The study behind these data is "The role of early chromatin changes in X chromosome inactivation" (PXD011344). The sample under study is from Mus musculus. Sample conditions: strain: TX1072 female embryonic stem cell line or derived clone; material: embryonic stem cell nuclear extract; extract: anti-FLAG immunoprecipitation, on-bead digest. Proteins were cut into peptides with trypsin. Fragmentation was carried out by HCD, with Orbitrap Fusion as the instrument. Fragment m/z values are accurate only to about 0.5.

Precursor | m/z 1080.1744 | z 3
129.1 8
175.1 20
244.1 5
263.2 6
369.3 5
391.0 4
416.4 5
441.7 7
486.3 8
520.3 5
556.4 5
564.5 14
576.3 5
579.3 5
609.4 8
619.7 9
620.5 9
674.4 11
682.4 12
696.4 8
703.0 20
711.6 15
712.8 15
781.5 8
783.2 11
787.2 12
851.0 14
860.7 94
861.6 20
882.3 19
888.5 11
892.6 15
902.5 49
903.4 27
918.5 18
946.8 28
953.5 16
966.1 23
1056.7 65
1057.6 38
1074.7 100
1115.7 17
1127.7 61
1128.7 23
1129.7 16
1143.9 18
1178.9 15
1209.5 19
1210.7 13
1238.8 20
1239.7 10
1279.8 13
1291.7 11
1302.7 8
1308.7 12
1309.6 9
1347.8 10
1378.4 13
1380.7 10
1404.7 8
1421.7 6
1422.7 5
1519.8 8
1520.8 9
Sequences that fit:
1) SIERPVPENGHMGPAQTEVKGAAGECAMSER, probability 90%
Modified residues: none
Theoretical neutral mass: 3237.4965 Da
Share of listed intensity explained: 30%
Backbone bonds with an ion: 14 of 30
Organism: Mus musculus
Residues whose order the peaks leave open: S1-I2, E3-R4, P5-V6, P7-M12, P14-A15, T17-E18, K20-A22, G24-E25, C26-M28, S29-E30
Fragment assignments: 175.1 is y1 +R, 391.0 is y3 +SE, 696.4 is y6 +CAM, 882.3 is y8 +GE, 441.7 is y8++, 953.5 is y9 +A, 1209.5 is y12 +KGA, 1308.7 is y13 +V, 556.4 is y16+++ +QTE, 946.8 is y19++ +GPA, 1519.8 is y29++, 486.3 is b4, 682.4 is b6 +PV, 1347.8 is b12, 674.4 is b12++, 1404.7 is b13 +G, 703.0 is b13++, 787.2 is b15++ +PA, 851.0 is b16++ +Q, 966.1 is b18++ +TE, 1143.9 is b22++, 1178.9 is b23++ +A, 576.3 is y5-NH3, 892.6 is b17-H2O++, 1210.7 is y12 M+1, 1309.6 is y13 M+1